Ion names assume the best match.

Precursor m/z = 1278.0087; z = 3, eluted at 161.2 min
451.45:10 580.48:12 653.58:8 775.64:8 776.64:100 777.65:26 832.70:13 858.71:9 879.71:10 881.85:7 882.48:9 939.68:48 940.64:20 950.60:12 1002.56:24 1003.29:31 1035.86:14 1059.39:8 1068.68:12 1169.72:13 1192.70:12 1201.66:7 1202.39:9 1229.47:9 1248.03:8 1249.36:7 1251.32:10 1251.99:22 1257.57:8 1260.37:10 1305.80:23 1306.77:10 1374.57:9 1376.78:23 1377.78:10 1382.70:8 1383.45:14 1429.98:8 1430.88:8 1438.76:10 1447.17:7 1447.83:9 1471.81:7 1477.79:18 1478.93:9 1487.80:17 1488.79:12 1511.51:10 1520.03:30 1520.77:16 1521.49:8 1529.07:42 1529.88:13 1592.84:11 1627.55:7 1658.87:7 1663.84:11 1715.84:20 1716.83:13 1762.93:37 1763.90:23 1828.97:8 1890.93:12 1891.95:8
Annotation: 451.45 -> y1; 580.48 -> y2; 776.64 -> y4; 939.68 -> y5; 1068.68 -> y6; 1169.72 -> y7; 1430.88 -> y9; 1487.80 -> y10; 1658.87 -> y12; 1715.84 -> y13; 858.71 -> y13++; 1828.97 -> y14; 1035.86 -> y16++; 879.71 -> b6; 950.60 -> b7; 1192.70 -> b9; 1305.80 -> b10; 653.58 -> b10++; 1376.78 -> b11; 1477.79 -> b12; 1592.84 -> b13; 1663.84 -> b14; 832.70 -> b14++; 1762.93 -> b15; 881.85 -> b15++; 1890.93 -> b16; 1002.56 -> b17++; 1059.39 -> b18++; 1201.66 -> b22++; 1382.70 -> b25++; 1447.17 -> b26++; 1529.07 -> b27++; 1520.03 -> b27-H2O++; 777.65 -> y4 isotope; 940.64 -> y5 isotope; 1306.77 -> b10 isotope; 1377.78 -> b11 isotope; 1478.93 -> b12 isotope; 1488.79 -> y10 isotope; 1716.83 -> y13 isotope; 1763.90 -> b15 isotope; 1891.95 -> b16 isotope
Assignment: [TMTpro]-AFAGDIANQLATDAVQILGGNGFNTEYPVEK[TMTpro]
Chance of being right: 99%
Runners-up: none found
Precursor error: +1.7 ppm
Bond coverage: 21 of 30
Protein's organism: Homo sapiens
Residues the ladder does not order: A1-I6, N8-Q9, G20-N21, F23-N24, P28-V29

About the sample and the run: The sample was prepared from Homo sapiens. Sample conditions: strain: HEK293T; material: cultured cells; extract: AHA-labelled newly synthesized proteins, streptavidin enrichment. Proteins were proteolysed with trypsin. Instrument used: Orbitrap Fusion Lumos. Fragmentation used: CID. The fragment scans are low resolution (about ±0.5 m/z).